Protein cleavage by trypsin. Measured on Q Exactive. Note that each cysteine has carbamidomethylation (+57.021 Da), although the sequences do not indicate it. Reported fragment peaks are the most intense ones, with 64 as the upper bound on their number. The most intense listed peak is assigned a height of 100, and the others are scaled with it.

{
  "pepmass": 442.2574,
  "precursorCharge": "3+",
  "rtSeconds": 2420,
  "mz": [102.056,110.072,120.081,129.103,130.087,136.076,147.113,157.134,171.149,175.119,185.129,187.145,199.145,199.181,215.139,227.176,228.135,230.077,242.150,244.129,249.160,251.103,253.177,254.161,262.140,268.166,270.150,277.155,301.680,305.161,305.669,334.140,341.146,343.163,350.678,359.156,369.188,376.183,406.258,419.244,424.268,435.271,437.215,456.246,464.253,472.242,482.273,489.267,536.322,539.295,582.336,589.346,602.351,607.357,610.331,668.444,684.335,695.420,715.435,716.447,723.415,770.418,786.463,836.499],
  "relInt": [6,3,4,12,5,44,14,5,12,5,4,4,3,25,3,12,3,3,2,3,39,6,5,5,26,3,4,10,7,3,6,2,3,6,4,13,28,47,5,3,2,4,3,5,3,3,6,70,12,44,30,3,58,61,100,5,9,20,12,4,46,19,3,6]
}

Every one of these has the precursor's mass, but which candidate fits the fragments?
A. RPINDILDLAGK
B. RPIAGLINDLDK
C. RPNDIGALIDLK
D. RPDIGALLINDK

Choose D, RPDIGALLINDK.

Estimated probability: 99%
What each peak is: b6 at 610.331; y4 at 489.267; y5 at 602.351; y3 at 376.183; b7 at 723.415; b5 at 539.295; a6 at 582.336; b3 at 369.188; y2 at 262.140; int LL-CO at 199.181; a7 at 695.420; y1 at 147.113; y3-NH3 at 359.156; y6 at 715.435; int LL at 227.176; y1-H2O at 129.103; y5++ at 301.680; b4 at 482.273; int IND at 343.163; b8 at 836.499; b6++ at 305.669; b2 at 254.161; y1-NH3 at 130.087; int AL-CO at 157.134; int LIND at 456.246; b5++ at 270.150; y6 iso1 at 716.447; int AL at 185.129; y4-NH3 at 472.242; y2-H2O at 244.129; int ND at 230.077; int IN at 228.135; int IGA at 242.150